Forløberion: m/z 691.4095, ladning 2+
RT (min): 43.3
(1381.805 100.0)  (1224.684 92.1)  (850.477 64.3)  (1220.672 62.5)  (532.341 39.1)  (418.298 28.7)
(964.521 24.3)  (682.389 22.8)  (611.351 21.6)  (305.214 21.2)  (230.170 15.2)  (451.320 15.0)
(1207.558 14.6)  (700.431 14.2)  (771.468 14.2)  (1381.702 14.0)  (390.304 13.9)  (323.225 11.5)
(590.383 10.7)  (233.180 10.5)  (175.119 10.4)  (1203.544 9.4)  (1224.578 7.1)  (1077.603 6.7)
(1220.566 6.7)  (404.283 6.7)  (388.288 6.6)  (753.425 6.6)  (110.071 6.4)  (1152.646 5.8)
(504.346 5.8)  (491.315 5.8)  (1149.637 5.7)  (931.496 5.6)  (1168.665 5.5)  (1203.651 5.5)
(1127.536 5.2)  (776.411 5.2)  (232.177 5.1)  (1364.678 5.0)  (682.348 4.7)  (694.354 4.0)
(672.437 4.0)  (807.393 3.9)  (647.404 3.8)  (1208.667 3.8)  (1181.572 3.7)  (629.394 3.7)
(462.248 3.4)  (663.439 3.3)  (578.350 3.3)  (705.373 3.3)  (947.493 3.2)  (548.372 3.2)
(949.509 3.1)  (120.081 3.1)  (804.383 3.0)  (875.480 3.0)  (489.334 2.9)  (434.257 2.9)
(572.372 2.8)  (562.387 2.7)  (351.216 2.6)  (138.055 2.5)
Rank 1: (+304.21)-LNPAAC(+57.02)K(+304.21) [confident]
Mods: a TMTpro tag on the N-terminus, carbamidomethylation on C6 and a TMTpro tag on K7; Monoisotopic mass: 1380.8045 Da; Explained intensity: 50%; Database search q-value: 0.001; Measured neutral mass: 1380.804 Da; Cleavage: one end was not made by the enzyme; Residues the ladder does not order: none
What each peak is:
- parent, 1381.805
- y5, 850.477
- b2, 532.341
- b1, 418.298
- y6, 964.521
- y3, 682.389
- y2, 611.351
- whole tag, 305.214
- y1, 451.320
- b4, 700.431
- b5, 771.468
- a1, 390.304
- y4, 753.425
- a2, 504.346
- b6, 931.496
- a4, 672.437
- b3, 629.394
- y6-NH3, 947.493

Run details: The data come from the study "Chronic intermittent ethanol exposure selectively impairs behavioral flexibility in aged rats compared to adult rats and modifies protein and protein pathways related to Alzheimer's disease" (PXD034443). The sample was sourced from Rattus norvegicus. Enzyme used for proteolysis: trypsin. Which instrument? Q Exactive HF.